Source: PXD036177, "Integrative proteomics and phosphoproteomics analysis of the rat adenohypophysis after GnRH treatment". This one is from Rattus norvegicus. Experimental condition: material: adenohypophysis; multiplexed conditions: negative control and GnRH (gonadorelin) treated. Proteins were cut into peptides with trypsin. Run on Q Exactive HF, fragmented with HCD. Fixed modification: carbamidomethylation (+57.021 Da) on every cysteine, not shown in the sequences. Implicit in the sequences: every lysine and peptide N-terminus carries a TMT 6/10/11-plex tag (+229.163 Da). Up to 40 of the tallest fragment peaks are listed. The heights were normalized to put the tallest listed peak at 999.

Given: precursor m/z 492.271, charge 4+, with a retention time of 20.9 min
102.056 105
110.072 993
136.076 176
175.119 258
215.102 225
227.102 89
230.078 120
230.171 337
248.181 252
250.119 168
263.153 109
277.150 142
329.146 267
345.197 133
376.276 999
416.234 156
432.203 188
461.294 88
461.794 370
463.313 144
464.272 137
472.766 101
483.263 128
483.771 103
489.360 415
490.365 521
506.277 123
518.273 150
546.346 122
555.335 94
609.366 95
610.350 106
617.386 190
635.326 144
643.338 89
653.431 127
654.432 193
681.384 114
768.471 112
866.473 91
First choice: GEHGNTPLHLAM[Oxidation]SK [0.99]
Theoretical neutral mass: 1965.0508 Da | Matched intensity: 43% | Cleavages seen: 7 of 13 | Organism: Rattus norvegicus | Residues whose order the peaks leave open: G1-E2, G4-L8, H9-L10
Interpreted peaks: imm. E at 102.056; imm. H at 110.072; cleaved tag at 230.171; b3^2 at 277.150; y1 at 376.276; b2 at 416.234; y2 at 463.313; b8^2 at 518.273; y3-CH4SO at 546.346; y3 at 610.350; y4-CH4SO at 617.386; b10^2 at 643.338; y4 at 681.384